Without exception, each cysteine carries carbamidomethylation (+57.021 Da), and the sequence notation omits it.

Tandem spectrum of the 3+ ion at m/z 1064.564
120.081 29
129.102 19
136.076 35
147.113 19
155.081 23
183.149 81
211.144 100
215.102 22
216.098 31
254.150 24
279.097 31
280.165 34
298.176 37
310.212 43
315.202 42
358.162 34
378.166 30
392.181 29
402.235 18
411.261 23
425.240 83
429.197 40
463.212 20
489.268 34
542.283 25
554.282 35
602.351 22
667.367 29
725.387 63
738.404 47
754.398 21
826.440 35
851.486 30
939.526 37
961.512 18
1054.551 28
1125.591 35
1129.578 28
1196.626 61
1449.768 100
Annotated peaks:
129.10 → y1-H2O
136.08 → imm. Y
147.11 → y1
155.08 → int. PG
183.15 → int. PL-CO
211.14 → int. PL
215.10 → int. VD
216.10 → int. NT
254.15 → int. PGV
279.10 → int. YD
280.17 → b3-H2O
298.18 → b3
310.21 → int. PLV
315.20 → y3
358.16 → int. DEL
378.17 → int. YDV
392.18 → int. LYD
402.24 → y4
411.26 → b4
425.24 → int. PLVD
429.20 → int. DELA
489.27 → y5
554.28 → int. PLVDE
602.35 → y6
667.37 → int. PLVDEL
725.39 → y15(2+)
754.40 → b7
826.44 → y8
939.53 → y9
1054.55 → y10
1125.59 → y11
1196.63 → y12
1449.77 → y15
Hits:
* LSPLVDELALYDVVNTPGVAADLSHISSPAK - 90%
PTMs: none | Elemental formula: C143H231N35O47 | Monoisotopic mass: 3190.6762 Da | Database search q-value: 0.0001

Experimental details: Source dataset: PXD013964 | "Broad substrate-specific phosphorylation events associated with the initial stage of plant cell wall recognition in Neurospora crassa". The sample material stems from Neurospora crassa. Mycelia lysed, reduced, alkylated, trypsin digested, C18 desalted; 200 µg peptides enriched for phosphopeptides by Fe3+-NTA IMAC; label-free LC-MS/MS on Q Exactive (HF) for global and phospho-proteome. Conditions of this sample: strain: FGSC 2489; genotype: wild type; medium: Vogel's salts, pre-grown on 2% sucrose; treatment: glucomannodextrins; dose: 2 mM; time: 2 minute. Proteolysis: trypsin.